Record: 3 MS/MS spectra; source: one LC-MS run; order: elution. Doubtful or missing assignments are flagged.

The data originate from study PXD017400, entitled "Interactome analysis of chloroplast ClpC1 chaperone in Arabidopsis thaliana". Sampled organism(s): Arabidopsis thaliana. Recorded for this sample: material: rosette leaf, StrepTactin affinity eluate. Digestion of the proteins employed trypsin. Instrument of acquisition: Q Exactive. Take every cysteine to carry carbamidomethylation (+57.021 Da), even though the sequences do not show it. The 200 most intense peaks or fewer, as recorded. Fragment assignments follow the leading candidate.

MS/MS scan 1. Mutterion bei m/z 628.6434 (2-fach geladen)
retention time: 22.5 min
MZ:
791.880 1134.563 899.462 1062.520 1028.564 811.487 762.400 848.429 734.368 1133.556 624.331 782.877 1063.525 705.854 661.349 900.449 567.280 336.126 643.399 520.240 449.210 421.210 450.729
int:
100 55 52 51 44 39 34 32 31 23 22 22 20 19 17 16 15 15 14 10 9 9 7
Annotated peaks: no assignments
Top candidate: none found

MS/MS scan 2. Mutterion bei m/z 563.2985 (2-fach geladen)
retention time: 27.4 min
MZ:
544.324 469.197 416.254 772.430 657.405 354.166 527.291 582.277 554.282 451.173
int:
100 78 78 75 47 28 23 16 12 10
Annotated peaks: 416.254 = y3 +IQR, 544.324 = y4 +Q, 657.405 = y5 +L, 772.430 = y6 +D, 354.166 = b3 +(pyro)-QLE, 469.197 = b4 +D, 582.277 = b5 +L, 527.291 = y4-NH3, 554.282 = precursor-H2O²⁺
Top candidate: (pyro)-QLEDLQIQR (99%)

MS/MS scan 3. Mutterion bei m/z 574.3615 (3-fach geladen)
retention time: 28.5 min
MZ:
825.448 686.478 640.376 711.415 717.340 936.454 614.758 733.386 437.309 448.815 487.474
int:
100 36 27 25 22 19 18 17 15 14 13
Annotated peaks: 686.478 = y6, 448.815 = y8²⁺ +PI, 640.376 = b6, 711.415 = b7 +A, 825.448 = b8 +N, 437.309 = PIIL internal
Top candidate: VRDLVGANPIILVITK (90%)